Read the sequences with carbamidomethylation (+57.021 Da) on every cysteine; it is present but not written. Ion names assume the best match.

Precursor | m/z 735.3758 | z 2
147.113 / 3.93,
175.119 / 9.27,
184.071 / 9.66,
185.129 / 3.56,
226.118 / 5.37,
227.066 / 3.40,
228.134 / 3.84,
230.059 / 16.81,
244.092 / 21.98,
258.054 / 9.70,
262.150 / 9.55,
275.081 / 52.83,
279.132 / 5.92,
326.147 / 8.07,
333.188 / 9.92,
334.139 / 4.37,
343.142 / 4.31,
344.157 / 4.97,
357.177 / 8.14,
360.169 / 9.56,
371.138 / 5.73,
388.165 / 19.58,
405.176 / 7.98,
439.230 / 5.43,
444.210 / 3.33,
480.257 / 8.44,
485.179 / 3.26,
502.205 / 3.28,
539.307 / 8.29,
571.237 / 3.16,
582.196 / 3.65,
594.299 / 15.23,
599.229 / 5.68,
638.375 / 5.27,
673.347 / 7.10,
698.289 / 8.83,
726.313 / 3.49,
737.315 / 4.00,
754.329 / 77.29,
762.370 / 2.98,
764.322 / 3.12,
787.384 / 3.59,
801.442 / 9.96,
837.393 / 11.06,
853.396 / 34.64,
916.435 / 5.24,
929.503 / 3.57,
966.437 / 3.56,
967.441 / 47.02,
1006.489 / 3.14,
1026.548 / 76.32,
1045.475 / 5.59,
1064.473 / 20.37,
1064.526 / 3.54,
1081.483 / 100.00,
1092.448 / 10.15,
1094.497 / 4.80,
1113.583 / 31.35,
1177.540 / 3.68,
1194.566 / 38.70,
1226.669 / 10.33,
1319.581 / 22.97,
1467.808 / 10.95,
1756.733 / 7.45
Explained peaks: 175.12 is y1; 539.31 is y4; 638.38 is y5; 801.44 is y6; 929.50 is y7; 1026.55 is y8; 1113.58 is y9; 1226.67 is y10; 244.09 is b2; 357.18 is b3; 444.21 is b4; 227.07 is b2-NH3
Putative peptide: DQLSPQYVHNLR
Estimated confidence: 0.99
Not ruled out: none
Modifications: none
Calculated mass: 1468.7423 Da
Precursor error: -3.6 ppm
Bond coverage: 8 of 11
Measured neutral mass: 1468.737 Da

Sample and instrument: The biological source of the sample is Homo sapiens. The sample was digested using trypsin. Which instrument? Q Exactive.